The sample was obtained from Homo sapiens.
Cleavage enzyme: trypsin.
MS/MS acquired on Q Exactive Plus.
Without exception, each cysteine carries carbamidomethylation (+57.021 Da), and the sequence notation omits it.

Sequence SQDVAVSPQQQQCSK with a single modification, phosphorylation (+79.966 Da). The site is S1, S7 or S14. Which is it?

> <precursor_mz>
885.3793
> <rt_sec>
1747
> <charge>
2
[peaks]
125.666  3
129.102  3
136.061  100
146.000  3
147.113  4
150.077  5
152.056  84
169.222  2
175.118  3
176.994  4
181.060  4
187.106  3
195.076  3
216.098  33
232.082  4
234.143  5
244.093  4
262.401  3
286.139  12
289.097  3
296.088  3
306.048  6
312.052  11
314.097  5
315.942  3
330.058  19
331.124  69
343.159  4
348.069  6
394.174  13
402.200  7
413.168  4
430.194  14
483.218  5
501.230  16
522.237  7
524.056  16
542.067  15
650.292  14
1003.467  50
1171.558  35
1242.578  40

The position is S7, as in SQDVAVS(+79.97)PQQQQCSK. When tested against b2 at 216.098, b3 at 331.124 and b5 at 501.230, the placement at S7 holds and the placement at S1 does not. The evidence from y3 at 394.174, y5 at 650.292 and y8 at 1003.467 fits S7 and not S14.

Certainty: almost certain
Peak annotations:
b3 331.124
y8 1003.467
y11-H3PO4 1242.578
y10-H3PO4 1171.558
b2 216.098
b5 501.230
b4 430.194
y5 650.292
y3 394.174
internal DVA 286.139
a4 402.200
y4 522.237
b3-NH3 314.097
y2 234.143
b5-H2O 483.218
b4-NH3 413.168
internal QD 244.093
internal QDV 343.159
y1 147.113
y1-H2O 129.102
internal QC 289.097